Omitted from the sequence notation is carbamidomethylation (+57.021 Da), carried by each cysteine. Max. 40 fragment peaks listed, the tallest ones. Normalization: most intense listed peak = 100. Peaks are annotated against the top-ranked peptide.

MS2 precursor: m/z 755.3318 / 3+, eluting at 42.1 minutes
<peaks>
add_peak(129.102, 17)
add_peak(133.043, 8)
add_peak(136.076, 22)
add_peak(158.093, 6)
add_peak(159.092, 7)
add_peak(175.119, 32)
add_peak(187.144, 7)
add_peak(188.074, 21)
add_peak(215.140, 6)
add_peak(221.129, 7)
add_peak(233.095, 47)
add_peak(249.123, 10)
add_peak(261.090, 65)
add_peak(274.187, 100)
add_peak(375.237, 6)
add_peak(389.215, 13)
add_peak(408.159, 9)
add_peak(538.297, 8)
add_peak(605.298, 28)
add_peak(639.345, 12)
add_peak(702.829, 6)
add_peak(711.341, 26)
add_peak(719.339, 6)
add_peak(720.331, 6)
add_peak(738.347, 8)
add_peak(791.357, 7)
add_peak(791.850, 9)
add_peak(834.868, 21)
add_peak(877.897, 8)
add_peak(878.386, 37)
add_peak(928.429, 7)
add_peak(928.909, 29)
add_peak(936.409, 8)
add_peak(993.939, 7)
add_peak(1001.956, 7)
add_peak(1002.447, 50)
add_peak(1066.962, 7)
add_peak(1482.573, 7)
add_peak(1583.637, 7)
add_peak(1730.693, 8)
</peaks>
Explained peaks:
m/z 175.119: y1
m/z 274.187: y2
m/z 389.215: y3
m/z 738.347: y6
m/z 605.298: y10++
m/z 711.341: y12++
m/z 791.357: y13++
m/z 834.868: y14++
m/z 878.386: y15++
m/z 928.909: y16++
m/z 1002.447: y17++
m/z 1066.962: y18++
m/z 261.090: b2
m/z 408.159: b3
m/z 158.093: y1-NH3
m/z 720.331: y6-H2O
m/z 702.829: y12-NH3++
m/z 993.939: y17-NH3++
m/z 233.095: a2
m/z 221.129: int FT-CO
m/z 249.123: int FT
m/z 133.043: imm. C(cam)
Candidate peptides:
1. MEFTSSCPN[Deamidated]VSERSFDN[Deamidated]VR, probability 98%
Theoretical neutral mass: 2262.9521 Da
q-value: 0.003
Protein: Beta-crystallin A3 (CRYBA1, P05813)
Position in protein: 46-64
Organism: Homo sapiens
Order not fixed by the main ion series: P8-N9, V10-R13, S14-D16

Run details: Organism: Homo sapiens. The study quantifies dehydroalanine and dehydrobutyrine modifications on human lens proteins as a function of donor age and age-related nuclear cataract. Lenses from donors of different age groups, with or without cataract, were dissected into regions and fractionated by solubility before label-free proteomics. Lens regions homogenized and split into water-soluble, urea-soluble and urea-insoluble fractions; reduced, alkylated, trypsin-digested, STAGE-tip cleaned; nanoLC C18 90-min gradient, Q Exactive Plus, data-dependent HCD MS/MS. Sample details: material: lens fiber cells; extract: urea-insoluble fraction; lens region: cortex. The enzyme used for digestion was trypsin. Acquired with HCD fragmentation.